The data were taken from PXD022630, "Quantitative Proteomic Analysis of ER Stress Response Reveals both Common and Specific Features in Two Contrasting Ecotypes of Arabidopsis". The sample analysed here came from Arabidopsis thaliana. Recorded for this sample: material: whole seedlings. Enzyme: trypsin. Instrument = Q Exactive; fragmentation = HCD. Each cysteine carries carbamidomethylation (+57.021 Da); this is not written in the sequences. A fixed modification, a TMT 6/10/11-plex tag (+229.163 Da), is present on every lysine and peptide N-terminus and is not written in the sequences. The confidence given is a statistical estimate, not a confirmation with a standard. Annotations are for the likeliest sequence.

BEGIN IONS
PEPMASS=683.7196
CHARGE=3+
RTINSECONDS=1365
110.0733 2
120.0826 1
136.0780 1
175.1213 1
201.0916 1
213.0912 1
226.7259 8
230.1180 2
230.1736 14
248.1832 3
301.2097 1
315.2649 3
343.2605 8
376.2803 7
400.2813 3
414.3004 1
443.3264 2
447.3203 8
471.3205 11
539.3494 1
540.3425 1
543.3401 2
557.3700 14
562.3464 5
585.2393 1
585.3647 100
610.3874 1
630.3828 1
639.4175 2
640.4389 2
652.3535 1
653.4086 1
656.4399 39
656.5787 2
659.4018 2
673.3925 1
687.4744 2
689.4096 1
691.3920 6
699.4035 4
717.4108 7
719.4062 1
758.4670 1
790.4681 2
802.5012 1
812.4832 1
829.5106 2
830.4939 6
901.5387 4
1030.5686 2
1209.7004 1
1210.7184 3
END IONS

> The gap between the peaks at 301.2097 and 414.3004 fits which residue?
The observed gap, 113.0907, agrees with the residue mass of leucine or isoleucine (L/I), 113.0841.

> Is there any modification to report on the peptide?
Yes; deamidation on N13.

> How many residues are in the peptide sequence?
15 residues long.

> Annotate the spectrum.
y1 +K: 376.2803
y2 +A: 447.3203
y3 +N(+0.98): 562.3464
y4 +E: 691.3920
y5 +V: 790.4681
b1 +A: 301.2097
b2 +L: 414.3004
b3 +E: 543.3401
b4 +S: 630.3828
b5 +S: 717.4108
b6 +I: 830.4939
b7 +A: 901.5387
b8 +E: 1030.5686
y4-H2O: 673.3925
b5-H2O: 699.4035
b6-H2O: 812.4832
a5: 689.4096
a6: 802.5012
cleaved tag: 230.1736

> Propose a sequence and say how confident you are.
ALESSIAETQVEN(+0.98)AK
Assignment confidence: 0.99

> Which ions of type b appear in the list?
b1, b2, b3, b4, b5, b6, b7 and b8.

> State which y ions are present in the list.
y1, y2, y3, y4 and y5.